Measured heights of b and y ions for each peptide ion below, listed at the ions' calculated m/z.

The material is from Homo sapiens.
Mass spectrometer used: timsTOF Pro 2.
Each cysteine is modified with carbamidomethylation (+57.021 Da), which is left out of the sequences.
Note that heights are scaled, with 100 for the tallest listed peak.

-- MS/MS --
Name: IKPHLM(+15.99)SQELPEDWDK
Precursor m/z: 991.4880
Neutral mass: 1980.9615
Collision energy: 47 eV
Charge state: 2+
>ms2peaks
448.219 / 100 [y3], 476.298 / 81 [b4], 736.417 / 72 [b6], 789.341 / 79 [y6], 1193.635 / 87 [b10]

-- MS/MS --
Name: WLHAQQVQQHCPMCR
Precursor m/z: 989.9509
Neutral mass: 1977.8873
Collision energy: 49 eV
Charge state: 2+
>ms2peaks
437.230 / 100 [b3], 563.243 / 86 [y4], 636.325 / 44 [b5], 723.273 / 46 [y5], 764.384 / 56 [b6], 860.332 / 23 [y6], 863.452 / 48 [b7], 988.391 / 34 [y7], 991.511 / 39 [b8], 1116.450 / 35 [y8]
1542.672 / 45 [y12]

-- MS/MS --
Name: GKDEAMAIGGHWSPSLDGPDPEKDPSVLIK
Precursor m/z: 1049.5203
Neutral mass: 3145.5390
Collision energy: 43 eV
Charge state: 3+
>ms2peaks
430.193 / 68 [b4], 501.230 / 73 [b5], 656.434 / 80 [y6], 697.880 / 69 [y13^2], 703.308 / 17 [b7], 771.461 / 65 [y7], 816.392 / 49 [b8], 819.391 / 67 [b16^2], 903.978 / 33 [y17^2], 930.435 / 49 [b10]
947.494 / 100 [y18^2], 1011.455 / 80 [b20^2], 1067.494 / 34 [b11], 1125.651 / 39 [y10], 1222.626 / 54 [y23^2], 1253.573 / 55 [b12], 1323.665 / 74 [y25^2], 1509.780 / 32 [y14]

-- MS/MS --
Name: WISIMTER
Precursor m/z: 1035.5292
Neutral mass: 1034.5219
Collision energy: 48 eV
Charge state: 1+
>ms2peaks
387.203 / 59 [b3], 536.250 / 48 [y4], 631.327 / 39 [b5], 649.334 / 100 [y5], 732.375 / 51 [b6], 736.366 / 52 [y6], 849.450 / 45 [y7], 861.417 / 55 [b7]

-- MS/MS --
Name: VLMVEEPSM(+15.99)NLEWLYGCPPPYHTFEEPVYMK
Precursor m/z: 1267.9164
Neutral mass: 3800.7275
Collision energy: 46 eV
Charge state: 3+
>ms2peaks
278.153 / 100 [y2], 572.311 / 54 [b5], 766.380 / 40 [y6], 867.913 / 96 [y14^2], 1280.598 / 75 [y10]

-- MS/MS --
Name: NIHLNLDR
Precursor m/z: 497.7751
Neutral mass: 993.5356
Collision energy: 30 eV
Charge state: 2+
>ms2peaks
175.119 / 2 [y1], 290.146 / 4 [y2], 365.193 / 15 [b3], 403.230 / 20 [y3], 478.277 / 7 [b4], 517.273 / 54 [y4], 592.320 / 3 [b5], 630.357 / 100 [y5], 705.404 / 4 [b6], 767.416 / 81 [y6]
820.431 / 2 [b7], 880.500 / 3 [y7]

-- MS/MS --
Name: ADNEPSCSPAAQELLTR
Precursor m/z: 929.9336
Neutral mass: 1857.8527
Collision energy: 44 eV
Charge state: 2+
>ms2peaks
389.251 / 75 [y3], 527.210 / 55 [b5], 614.242 / 61 [b6], 631.377 / 47 [y5], 759.436 / 100 [y6], 774.272 / 47 [b7], 830.473 / 72 [y7], 901.510 / 60 [y8], 998.563 / 62 [y9], 1085.595 / 38 [y10]
1332.658 / 30 [y12], 1429.710 / 27 [y13]

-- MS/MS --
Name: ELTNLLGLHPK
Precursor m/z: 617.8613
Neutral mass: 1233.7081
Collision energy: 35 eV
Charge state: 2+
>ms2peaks
243.134 / 4 [b2], 244.166 / 56 [y2], 381.224 / 27 [y3], 494.309 / 40 [y4], 551.330 / 42 [y5], 571.309 / 39 [b5], 664.414 / 100 [y6], 777.498 / 55 [y7], 891.541 / 23 [y8], 991.557 / 30 [b9]
992.589 / 42 [y9], 1088.610 / 36 [b10]

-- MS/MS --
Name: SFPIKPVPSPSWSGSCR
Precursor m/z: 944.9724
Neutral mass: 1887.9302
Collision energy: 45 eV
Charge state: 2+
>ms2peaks
332.160 / 68 [b3], 445.245 / 67 [b4], 566.235 / 34 [y5], 1120.484 / 62 [y10], 1316.605 / 100 [y12]

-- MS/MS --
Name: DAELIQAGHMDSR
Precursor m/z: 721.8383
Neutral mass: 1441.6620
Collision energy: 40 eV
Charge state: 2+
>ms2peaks
262.151 / 69 [y2], 316.114 / 39 [b3], 377.178 / 37 [y3], 429.198 / 61 [b4], 508.218 / 27 [y4], 542.282 / 48 [b5], 645.277 / 27 [y5], 670.341 / 35 [b6], 702.299 / 64 [y6], 773.336 / 54 [y7]
901.394 / 100 [y8], 1014.479 / 46 [y9], 1066.499 / 20 [b10], 1127.563 / 16 [y10], 1181.526 / 19 [b11], 1256.605 / 35 [y11], 1268.558 / 17 [b12]

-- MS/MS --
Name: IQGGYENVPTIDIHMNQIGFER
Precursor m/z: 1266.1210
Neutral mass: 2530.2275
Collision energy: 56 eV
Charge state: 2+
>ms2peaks
299.171 / 56 [b3], 356.193 / 50 [b4], 508.251 / 56 [y4], 519.256 / 100 [b5], 648.299 / 37 [b6], 749.394 / 50 [y6], 762.342 / 14 [b7], 861.410 / 52 [b8], 863.437 / 51 [y7], 958.463 / 50 [b9]
994.477 / 56 [y8], 1059.510 / 50 [b10], 1131.536 / 30 [y9], 1244.620 / 98 [y10], 1573.779 / 52 [y13], 1670.832 / 37 [y14]

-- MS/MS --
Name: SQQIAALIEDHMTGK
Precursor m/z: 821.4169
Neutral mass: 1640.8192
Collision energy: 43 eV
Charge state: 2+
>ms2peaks
216.098 / 61 [b2], 305.182 / 19 [y3], 344.156 / 100 [b3], 436.222 / 30 [y4], 457.241 / 36 [b4], 528.278 / 24 [b5], 573.281 / 44 [y5], 599.315 / 38 [b6], 688.308 / 34 [y6], 712.399 / 21 [b7]
817.351 / 48 [y7], 825.483 / 16 [b8], 930.435 / 65 [y8], 954.525 / 13 [b9], 1043.519 / 42 [y9], 1114.556 / 19 [y10], 1185.593 / 40 [y11], 1298.677 / 16 [y12]

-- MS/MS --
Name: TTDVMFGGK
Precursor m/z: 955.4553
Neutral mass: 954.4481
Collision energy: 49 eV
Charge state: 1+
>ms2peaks
318.130 / 100 [b3], 408.224 / 40 [y4], 539.265 / 53 [y5], 638.333 / 72 [y6], 752.328 / 22 [b7], 809.350 / 52 [b8]

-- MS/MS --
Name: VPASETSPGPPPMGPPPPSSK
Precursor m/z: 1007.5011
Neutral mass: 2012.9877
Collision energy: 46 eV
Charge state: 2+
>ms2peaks
234.145 / 45 [y2], 484.240 / 63 [b5], 612.335 / 74 [y6], 672.320 / 100 [b7], 709.388 / 33 [y7], 826.394 / 43 [b9], 994.503 / 57 [y10], 1091.555 / 62 [y11], 1188.608 / 28 [y12], 1305.614 / 37 [b14]
1342.682 / 49 [y14], 1530.762 / 39 [y16]